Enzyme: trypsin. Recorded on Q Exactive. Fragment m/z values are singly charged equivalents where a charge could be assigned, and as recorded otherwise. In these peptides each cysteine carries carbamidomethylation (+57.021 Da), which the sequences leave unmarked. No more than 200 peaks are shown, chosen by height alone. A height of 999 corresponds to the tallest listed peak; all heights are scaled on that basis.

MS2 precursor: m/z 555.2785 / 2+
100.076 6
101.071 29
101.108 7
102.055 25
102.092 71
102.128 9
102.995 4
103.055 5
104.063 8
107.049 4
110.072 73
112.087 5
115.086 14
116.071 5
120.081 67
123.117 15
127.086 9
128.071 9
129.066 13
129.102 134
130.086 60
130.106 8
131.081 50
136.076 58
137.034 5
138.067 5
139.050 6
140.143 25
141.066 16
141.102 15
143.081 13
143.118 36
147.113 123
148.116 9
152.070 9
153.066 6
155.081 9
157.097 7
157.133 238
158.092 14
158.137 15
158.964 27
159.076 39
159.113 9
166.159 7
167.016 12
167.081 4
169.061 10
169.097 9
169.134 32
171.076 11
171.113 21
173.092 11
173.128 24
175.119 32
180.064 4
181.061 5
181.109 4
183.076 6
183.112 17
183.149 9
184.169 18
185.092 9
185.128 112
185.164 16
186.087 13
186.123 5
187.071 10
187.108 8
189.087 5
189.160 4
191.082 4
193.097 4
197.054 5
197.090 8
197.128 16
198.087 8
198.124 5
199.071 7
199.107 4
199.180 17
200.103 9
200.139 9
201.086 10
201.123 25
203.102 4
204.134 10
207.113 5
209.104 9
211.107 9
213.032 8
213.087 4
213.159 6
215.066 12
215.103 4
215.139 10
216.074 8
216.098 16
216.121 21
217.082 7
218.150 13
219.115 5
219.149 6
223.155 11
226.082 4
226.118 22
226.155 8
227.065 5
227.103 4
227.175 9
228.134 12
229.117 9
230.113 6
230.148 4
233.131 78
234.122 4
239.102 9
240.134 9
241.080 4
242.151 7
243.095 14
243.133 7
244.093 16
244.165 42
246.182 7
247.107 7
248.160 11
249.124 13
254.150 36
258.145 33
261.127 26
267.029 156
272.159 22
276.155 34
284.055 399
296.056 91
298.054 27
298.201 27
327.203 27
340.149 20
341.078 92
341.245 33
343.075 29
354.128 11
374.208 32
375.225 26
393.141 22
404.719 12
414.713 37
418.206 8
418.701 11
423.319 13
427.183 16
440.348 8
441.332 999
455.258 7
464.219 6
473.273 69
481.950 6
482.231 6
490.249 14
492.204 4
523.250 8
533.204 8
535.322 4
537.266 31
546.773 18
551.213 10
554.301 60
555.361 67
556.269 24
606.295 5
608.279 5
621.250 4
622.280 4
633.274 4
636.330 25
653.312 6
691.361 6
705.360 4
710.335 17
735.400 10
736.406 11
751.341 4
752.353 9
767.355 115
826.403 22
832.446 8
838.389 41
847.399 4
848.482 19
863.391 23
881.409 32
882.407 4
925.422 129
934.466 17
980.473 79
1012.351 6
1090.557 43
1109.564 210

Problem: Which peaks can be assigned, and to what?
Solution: 147.113 y1 +K, 276.155 y2 +E, 375.225 y3 +V, 490.249 y4 +D, 653.312 y5 +Y, 710.335 y6 +G, 767.355 y7 +G, 838.389 y8 +A, 925.422 y9 +S, 185.128 b2 +AL, 272.159 b3 +S, 129.102 y1-H2O, 130.086 y1-NH3, 258.145 y2-H2O, 254.150 b3-H2O, 157.133 a2, 244.165 a3, 186.087 int AGG, 198.087 int SAG-H2O, 216.098 int SAG, 393.141 int GGYD, 101.108 imm(K), 102.055 imm(E), 136.076 imm(Y), 130.106 y1-H2O iso1, 148.116 y1 iso1, 158.137 a2 iso1

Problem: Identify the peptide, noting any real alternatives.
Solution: ALSAGGYDVEK
Confidence in the match: very strong, 99%
Other possibilities: -

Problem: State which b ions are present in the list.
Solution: b2 and b3.